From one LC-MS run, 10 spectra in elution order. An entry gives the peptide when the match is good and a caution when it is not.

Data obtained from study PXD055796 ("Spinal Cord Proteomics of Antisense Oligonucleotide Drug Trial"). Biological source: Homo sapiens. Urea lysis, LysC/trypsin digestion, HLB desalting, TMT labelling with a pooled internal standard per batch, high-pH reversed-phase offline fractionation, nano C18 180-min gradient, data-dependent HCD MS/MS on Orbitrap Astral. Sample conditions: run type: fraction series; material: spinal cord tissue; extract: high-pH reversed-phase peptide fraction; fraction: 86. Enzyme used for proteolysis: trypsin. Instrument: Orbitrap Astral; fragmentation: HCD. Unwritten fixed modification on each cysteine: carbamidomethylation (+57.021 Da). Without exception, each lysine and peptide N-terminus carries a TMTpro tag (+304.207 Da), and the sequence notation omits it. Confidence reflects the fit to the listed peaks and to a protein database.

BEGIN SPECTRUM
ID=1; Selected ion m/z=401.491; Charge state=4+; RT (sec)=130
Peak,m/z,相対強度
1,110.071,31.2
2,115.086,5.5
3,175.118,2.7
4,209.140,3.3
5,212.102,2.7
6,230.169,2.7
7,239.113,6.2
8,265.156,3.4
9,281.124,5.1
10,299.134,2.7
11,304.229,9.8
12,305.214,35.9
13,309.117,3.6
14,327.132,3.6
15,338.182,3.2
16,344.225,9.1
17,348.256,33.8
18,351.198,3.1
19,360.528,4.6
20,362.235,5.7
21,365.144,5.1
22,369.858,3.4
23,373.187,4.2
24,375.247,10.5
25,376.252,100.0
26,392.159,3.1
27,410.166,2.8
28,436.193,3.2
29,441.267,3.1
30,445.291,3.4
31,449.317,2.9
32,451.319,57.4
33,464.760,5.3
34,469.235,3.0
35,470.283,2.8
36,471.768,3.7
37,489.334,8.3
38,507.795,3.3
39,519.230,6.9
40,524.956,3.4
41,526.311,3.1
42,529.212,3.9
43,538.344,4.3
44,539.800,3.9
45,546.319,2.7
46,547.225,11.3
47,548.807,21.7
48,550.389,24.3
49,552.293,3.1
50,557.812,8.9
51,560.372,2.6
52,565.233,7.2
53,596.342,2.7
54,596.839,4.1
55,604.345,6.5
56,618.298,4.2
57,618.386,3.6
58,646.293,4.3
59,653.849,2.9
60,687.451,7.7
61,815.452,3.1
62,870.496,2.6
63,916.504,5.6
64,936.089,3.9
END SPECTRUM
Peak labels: 110.071: Imm-H | 239.113: int(TH) | 281.124: int(T(-h2o)NT-18) | 299.134: int(T(-h2o)NT) | 305.214: intact tag | 309.117: int(ET(-h2o)N-18) | 327.132: int(ET(-h2o)N) | 338.182: int(THV) | 344.225: y3^2 | 348.256: a1 | 376.252: b1 | 436.193: int(T(-h2o)NTH) | 451.319: y1 | 489.334: b2 | 548.807: y7-18^2 | 550.389: y2 | 557.812: y7^2 | 618.386: b3 | 687.451: y3 | 815.452: b5 | 916.504: b6
Leading candidate: ALET(-h2o)NTHVK, weak; else ALETNT(-h2o)HVK, weak; else ALE(-h2o)TNTHVK, very weak
The doubt is over which residue is modified.

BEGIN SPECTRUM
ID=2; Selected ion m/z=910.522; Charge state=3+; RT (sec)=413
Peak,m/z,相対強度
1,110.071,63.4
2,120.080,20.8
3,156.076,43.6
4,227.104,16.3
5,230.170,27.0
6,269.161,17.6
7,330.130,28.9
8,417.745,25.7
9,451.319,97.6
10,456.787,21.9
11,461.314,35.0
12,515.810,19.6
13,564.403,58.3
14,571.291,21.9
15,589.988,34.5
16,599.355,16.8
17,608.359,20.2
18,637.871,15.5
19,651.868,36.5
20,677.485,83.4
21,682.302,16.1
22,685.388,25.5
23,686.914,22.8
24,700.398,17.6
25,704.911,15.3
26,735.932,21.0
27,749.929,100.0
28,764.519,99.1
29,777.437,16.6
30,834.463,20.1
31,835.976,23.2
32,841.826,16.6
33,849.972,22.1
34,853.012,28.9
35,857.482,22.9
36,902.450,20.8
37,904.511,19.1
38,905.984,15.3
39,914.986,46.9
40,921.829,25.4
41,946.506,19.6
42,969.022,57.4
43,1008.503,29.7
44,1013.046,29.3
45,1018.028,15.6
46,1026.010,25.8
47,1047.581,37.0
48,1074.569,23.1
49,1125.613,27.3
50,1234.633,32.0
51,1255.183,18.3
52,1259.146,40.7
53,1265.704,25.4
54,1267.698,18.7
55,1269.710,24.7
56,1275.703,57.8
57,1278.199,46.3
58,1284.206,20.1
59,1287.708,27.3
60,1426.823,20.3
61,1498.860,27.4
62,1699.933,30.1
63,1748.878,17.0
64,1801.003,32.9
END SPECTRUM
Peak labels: 110.071: Imm-H | 227.104: int(PE) | 330.130: int(AEE) | 451.319: y1 | 461.314: b1 | 515.810: y6^2 | 564.403: y2 | 599.355: b9-18^2 | 608.359: b9^2 | 651.868: b10^2 | 677.485: y3 | 700.398: b11^2 | 704.911: y10-18^2 | 749.929: b12^2 | 764.519: y4 | 849.972: b14^2 | 904.511: precursor-17^3 | 905.984: b15-17^2 | 1018.028: b17-17^2 | 1074.569: b18-17^2 | 1125.613: y19-18^2 | 1426.823: y10 | 1498.860: b12
Leading candidate: RLPEGISASSPVAEEHSLIK with an M+1 precursor, very strong
Molecular formula: C108[13C]14H204N28[15N]4O37
Calculated monoisotopic mass: 2727.5416 Da

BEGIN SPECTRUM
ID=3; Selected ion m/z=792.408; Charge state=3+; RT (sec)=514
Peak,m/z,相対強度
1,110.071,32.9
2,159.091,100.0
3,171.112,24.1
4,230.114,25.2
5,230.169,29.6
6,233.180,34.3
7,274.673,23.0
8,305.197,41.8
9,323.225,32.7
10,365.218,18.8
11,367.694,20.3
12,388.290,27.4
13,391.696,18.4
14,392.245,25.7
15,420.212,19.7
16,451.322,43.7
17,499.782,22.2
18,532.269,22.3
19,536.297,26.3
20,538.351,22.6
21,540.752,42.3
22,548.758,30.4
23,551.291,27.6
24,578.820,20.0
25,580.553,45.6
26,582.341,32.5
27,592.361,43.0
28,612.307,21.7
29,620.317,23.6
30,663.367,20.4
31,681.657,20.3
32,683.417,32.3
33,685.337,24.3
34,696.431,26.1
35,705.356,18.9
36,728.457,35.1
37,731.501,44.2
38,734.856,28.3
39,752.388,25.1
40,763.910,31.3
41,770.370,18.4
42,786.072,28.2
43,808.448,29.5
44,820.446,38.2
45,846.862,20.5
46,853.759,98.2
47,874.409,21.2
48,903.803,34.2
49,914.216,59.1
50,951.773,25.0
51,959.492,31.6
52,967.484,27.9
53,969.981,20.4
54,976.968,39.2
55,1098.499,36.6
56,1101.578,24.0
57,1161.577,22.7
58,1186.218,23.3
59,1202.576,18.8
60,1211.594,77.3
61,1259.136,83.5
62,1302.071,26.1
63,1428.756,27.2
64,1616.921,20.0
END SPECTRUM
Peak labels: 159.091: Imm-W | 274.673: y2-17^2 | 392.245: b1 | 451.322: y1 | 592.361: b3 | 752.388: b4 | 808.448: y5 | 1098.499: b8 | 1211.594: b9
Leading candidate: SLSCSDSGLWAVEGGNK, strong
Molecular formula: C89[13C]14H165N23[15N]4O34S
Calculated monoisotopic mass: 2374.2084 Da
Peptide ends: one end was not made by the enzyme

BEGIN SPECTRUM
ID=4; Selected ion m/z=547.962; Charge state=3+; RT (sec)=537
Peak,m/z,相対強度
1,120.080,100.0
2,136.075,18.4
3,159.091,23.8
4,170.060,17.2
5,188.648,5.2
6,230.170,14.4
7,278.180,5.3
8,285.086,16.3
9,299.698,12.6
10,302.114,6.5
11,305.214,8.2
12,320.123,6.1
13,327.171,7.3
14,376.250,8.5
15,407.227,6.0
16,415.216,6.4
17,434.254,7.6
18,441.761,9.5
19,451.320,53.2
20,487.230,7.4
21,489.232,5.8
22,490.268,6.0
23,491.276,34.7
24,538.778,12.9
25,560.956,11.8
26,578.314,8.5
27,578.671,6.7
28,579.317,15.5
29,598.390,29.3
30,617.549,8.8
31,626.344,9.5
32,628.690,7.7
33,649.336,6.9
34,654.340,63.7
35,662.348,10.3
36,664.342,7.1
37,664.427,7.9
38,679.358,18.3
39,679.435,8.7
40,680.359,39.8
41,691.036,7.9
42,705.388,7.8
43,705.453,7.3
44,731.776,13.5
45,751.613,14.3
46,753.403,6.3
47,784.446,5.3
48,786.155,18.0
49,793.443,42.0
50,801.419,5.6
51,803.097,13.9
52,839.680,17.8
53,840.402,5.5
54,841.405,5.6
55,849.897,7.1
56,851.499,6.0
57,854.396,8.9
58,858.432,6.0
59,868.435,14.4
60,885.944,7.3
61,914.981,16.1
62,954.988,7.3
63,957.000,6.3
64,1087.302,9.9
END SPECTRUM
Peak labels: 120.080: Imm-F | 136.075: Imm-Y | 299.698: y2^2 | 305.214: intact tag | 320.123: int(FGD) | 376.250: b1 | 451.320: y1 | 491.276: b2 | 598.390: y2 | 626.344: a3 | 654.340: b3 | 784.446: y4 | 801.419: b4 | 858.432: b5
Leading candidate: ADYFGDAFK, very strong
Molecular formula: C65[13C]14H114N12[15N]4O21
Calculated monoisotopic mass: 1640.8696 Da
Peptide ends: one end was not made by the enzyme

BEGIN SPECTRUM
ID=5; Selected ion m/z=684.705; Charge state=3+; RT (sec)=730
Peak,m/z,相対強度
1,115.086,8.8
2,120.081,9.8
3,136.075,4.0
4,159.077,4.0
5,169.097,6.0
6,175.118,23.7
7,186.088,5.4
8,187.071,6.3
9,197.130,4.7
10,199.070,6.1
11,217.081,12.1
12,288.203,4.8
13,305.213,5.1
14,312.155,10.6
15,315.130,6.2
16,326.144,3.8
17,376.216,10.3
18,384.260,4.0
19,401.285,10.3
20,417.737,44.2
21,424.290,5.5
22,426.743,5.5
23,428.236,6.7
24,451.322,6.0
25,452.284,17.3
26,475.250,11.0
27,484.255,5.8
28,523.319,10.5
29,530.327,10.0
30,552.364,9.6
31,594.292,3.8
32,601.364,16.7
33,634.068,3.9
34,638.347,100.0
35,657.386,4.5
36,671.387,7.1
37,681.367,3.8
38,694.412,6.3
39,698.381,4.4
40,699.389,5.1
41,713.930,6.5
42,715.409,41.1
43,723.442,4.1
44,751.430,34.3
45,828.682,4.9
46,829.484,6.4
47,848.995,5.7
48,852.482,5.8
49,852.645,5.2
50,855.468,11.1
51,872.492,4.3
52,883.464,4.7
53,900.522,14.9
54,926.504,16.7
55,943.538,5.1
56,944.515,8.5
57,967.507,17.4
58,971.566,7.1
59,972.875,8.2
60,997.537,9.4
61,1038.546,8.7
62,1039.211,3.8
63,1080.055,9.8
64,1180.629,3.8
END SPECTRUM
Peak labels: 120.081: Imm-F | 159.077: int(AD-28) | 175.118: y1 | 187.071: int(AD) | 199.070: int(TD-18) | 217.081: int(TD) | 288.203: y2 | 305.213: intact tag | 384.260: y3-17 | 401.285: y3 | 424.290: a1 | 428.236: y7-17^2 | 452.284: b1 | 523.319: b2 | 530.327: y4 | 601.364: y5 | 638.347: b3 | 698.381: y6-18 | 751.430: b4 | 852.482: b5 | 855.468: y7-17 | 872.492: y7 | 926.504: y8-17 | 943.538: y8 | 967.507: b6 | 997.537: y9-17 | 1038.546: b7 | 1180.629: b9
Leading candidate: FADLTDAAARN(deam)AELLR, strong
Molecular formula: C83[13C]7H147N23[15N]2O29
Calculated monoisotopic mass: 2051.0972 Da

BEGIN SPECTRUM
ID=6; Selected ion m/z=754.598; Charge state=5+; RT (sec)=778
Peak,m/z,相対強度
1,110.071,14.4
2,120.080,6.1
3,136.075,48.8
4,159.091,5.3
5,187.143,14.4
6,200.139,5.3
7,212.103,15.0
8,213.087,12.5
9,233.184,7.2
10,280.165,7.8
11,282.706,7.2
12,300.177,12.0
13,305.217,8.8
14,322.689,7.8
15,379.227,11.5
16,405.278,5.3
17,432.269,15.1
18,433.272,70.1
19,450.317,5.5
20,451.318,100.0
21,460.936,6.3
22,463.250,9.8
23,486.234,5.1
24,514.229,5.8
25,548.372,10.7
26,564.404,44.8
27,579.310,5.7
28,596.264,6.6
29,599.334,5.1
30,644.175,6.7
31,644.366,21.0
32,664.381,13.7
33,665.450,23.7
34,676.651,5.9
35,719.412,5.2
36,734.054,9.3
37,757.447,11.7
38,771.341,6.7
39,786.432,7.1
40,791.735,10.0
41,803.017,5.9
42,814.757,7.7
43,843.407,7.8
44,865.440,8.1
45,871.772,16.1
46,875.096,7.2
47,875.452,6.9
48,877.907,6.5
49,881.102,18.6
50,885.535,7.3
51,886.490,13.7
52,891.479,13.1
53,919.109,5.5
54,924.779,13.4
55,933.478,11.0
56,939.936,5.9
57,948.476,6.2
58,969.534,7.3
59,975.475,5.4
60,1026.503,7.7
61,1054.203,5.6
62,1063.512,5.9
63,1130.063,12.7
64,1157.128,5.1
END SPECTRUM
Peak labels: 110.071: Imm-H | 136.075: Imm-Y | 159.091: Imm-W | 212.103: int(PN) | 213.087: int(PN(deam)) | 282.706: y2^2 | 405.278: a1 | 433.272: b1 | 451.318: y1 | 514.229: int(PN(deam)GIM) | 564.404: y2 | 644.366: b3 | 665.450: y3 | 757.447: b4 | 885.535: y5 | 886.490: b5 | 969.534: b6-18
Leading candidate: QPNLETINLEWDHPEHPN(deam)GIMIGYTLK, weak; else QPNLETIN(deam)LEWDHPEHPNGIMIGYTLK, very weak; else QPNLETINLEWDHPEHPNGIMIGYTLK with an M+1 precursor, very weak
The 1 Da shift has two readings: isotope or deamidation.

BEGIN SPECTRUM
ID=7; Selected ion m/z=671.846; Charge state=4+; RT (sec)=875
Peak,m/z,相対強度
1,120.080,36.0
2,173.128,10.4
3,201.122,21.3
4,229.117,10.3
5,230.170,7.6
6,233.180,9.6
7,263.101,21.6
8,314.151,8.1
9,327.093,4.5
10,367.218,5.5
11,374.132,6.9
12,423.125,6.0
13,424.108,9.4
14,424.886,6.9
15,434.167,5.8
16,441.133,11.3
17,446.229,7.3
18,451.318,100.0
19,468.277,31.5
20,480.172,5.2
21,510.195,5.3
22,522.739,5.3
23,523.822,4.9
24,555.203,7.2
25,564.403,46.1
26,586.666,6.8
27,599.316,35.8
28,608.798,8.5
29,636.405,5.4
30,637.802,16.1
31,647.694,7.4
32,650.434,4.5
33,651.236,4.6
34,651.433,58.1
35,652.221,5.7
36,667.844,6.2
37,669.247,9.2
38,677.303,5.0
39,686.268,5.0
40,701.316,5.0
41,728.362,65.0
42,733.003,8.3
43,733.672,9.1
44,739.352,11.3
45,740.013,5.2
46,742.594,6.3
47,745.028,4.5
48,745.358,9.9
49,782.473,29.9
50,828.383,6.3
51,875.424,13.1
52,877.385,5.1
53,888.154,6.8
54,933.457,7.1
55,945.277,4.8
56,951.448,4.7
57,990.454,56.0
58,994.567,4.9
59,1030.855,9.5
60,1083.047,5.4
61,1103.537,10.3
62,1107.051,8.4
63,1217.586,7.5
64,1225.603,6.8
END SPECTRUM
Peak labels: 120.080: Imm-F | 173.128: int(SL-28) | 201.122: int(SL) | 229.117: int(DL) | 263.101: int(FD) | 451.318: y1 | 468.277: b1 | 564.403: y2 | 599.316: b2 | 651.433: y3 | 728.362: b3 | 782.473: y4 | 875.424: b4 | 990.454: b5 | 1103.537: b6 | 1217.586: b7
Leading candidate: YMEFDLNGNGDIDIMSLK with an M+1 precursor, very strong
Molecular formula: C106[13C]14H189N23[15N]4O37S2
Calculated monoisotopic mass: 2682.3530 Da

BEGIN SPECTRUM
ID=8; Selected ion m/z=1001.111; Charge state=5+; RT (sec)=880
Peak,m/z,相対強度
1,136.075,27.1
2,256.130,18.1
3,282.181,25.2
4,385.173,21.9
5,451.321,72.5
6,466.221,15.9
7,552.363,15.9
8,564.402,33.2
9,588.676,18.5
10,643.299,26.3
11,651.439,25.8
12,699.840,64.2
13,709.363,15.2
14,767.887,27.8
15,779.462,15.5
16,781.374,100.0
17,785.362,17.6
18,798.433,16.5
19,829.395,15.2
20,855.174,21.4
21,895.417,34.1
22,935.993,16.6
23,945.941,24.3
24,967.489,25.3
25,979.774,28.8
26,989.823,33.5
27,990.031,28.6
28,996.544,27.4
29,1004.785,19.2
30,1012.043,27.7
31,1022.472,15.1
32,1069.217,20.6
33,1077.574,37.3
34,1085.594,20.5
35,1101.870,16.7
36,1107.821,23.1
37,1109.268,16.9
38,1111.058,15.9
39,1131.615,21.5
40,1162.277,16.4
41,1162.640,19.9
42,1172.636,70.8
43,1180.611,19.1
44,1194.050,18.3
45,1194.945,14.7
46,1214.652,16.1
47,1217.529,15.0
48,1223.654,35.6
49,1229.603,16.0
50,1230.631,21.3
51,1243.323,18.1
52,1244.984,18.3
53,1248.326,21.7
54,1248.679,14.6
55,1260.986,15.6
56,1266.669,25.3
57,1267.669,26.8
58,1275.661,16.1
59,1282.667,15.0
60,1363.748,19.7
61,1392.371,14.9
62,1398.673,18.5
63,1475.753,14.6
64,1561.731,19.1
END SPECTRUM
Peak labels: 136.075: Imm-Y | 256.130: int(TPG) | 282.181: int(PAL) | 385.173: int(PGTE) | 451.321: y1 | 564.402: y2 | 643.299: b8^2 | 651.439: y3 | 699.840: b9^2 | 781.374: b10^2 | 895.417: b12^2 | 945.941: b13^2 | 1172.636: y18^2 | 1214.652: y19-17^2 | 1363.748: y22^2 | 1398.673: b9 | 1561.731: b10
Leading candidate: RSDSYQEDIYPMTPGTEPALTPDEWLGGINRDPVLMSLK with an M+1 precursor, strong
Molecular formula: C209[13C]14H349N51[15N]4O70S2
Calculated monoisotopic mass: 4999.5233 Da

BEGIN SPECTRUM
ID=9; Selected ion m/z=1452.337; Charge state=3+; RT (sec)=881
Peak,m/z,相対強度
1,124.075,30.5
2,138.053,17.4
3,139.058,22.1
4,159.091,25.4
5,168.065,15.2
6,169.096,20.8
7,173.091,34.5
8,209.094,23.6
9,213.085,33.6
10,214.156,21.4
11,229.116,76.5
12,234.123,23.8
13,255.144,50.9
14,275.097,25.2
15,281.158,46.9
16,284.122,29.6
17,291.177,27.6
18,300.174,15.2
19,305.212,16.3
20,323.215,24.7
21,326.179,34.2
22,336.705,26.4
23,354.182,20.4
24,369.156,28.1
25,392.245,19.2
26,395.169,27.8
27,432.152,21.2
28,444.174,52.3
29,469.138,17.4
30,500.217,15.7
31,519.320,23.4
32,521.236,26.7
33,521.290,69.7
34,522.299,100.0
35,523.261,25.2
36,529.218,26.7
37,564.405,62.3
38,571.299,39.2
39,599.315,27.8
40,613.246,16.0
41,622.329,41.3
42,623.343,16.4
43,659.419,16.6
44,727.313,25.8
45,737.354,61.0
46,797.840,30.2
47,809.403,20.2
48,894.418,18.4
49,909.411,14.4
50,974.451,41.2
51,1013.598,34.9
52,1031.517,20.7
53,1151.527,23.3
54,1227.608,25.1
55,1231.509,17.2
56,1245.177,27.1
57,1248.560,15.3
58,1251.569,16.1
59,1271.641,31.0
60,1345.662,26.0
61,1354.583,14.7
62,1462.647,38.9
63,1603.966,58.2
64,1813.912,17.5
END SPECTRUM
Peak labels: 159.091: Imm-W | 305.212: intact tag | 521.290: b2 | 523.261: y4 | 622.329: y5 | 737.354: y6 | 809.403: b5 | 1151.527: y10 | 1248.560: y11
Leading candidate: TDSSNYSPVEMWN(deam)GGCQIVALNFQTPGPEMDVYQGR with an M+2 precursor, weak; else TDSSNYSPVEMWNGGCQIVALNFQTPGPEMDVYQGR with an M+3 precursor, very weak
The 1 Da shift has two readings: isotope or deamidation.

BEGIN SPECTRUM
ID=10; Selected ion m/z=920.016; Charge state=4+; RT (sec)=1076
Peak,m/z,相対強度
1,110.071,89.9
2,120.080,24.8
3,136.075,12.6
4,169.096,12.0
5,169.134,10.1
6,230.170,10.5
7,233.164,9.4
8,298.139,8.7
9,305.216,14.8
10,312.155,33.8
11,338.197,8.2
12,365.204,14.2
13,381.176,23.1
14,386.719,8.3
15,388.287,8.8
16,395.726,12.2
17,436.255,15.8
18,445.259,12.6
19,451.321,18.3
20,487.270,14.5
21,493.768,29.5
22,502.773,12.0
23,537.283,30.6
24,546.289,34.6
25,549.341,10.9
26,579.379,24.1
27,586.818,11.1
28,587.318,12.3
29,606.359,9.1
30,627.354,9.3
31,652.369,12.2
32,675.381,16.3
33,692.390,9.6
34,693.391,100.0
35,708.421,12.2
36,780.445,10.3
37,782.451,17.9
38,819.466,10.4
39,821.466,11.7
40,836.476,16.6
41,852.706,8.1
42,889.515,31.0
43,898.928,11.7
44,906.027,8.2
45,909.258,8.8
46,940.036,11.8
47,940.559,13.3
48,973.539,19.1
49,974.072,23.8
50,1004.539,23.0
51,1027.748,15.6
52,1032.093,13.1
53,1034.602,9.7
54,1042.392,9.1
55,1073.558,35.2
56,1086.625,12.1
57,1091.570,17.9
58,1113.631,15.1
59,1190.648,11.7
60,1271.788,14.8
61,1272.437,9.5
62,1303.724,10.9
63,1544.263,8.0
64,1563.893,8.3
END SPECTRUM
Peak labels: 110.071: Imm-H | 120.080: Imm-F | 136.075: Imm-Y | 305.216: intact tag | 312.155: int(PVD) | 436.255: b1 | 451.321: y1 | 487.270: y6^2 | 549.341: b2 | 579.379: y3 | 606.359: b3 | 675.381: b4-18 | 693.391: b4 | 708.421: y4 | 782.451: y11^2 | 836.476: y5 | 889.515: b6 | 940.036: y14^2 | 973.539: y6 | 1004.539: b7 | 1032.093: y16^2 | 1073.558: b8-18 | 1086.625: y7 | 1091.570: b8 | 1113.631: y17^2 | 1190.648: b9 | 1303.724: b10 | 1563.893: y11
Leading candidate: MLGSPVDSVLFYAITTLHNLLLHQEGAK with an M+1 precursor, very strong
Molecular formula: C156[13C]14H273N37[15N]4O46S
Calculated monoisotopic mass: 3675.0355 Da